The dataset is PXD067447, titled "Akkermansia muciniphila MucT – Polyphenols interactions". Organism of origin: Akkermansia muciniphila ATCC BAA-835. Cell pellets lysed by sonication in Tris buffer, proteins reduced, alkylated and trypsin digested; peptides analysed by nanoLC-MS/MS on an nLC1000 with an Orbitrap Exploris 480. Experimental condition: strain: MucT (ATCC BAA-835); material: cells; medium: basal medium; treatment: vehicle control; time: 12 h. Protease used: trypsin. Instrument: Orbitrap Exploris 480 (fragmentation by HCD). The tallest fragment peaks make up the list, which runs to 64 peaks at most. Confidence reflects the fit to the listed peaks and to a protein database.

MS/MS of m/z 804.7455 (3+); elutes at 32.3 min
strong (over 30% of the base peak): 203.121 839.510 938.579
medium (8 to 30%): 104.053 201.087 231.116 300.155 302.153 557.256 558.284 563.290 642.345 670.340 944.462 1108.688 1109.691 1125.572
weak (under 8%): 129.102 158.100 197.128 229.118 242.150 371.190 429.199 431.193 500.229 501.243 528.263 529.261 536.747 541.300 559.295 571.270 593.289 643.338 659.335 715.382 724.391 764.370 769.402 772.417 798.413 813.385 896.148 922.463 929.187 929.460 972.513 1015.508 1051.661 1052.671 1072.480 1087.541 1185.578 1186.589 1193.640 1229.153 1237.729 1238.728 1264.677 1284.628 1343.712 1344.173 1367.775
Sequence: THYVPSQMQLVIAGDITPEQGK
Assignment confidence: 0.99
PTMs: none | Formula: C106H170N28O34S | Calculated mass: 2411.2155 Da | Error: -0.3 ppm | Matched intensity: 18% | Source protein: Peptidase M16 domain protein (Amuc_0576, B2UPD6) | Residues: 197-218
Identified fragments:
* 558.284 = y5
* 659.335 = y6
* 772.417 = y7
* 944.462 = y9
* 1015.508 = y10
* 1087.541 = y20²⁺
* 501.243 = b4
* 813.385 = b7
* 1072.480 = b9
* 536.747 = b9²⁺
* 1185.578 = b10
* 593.289 = b10²⁺
* 1284.628 = b11
* 129.102 = y1-H2O
* 104.053 = immonium M
* 1186.589 = b10 isotope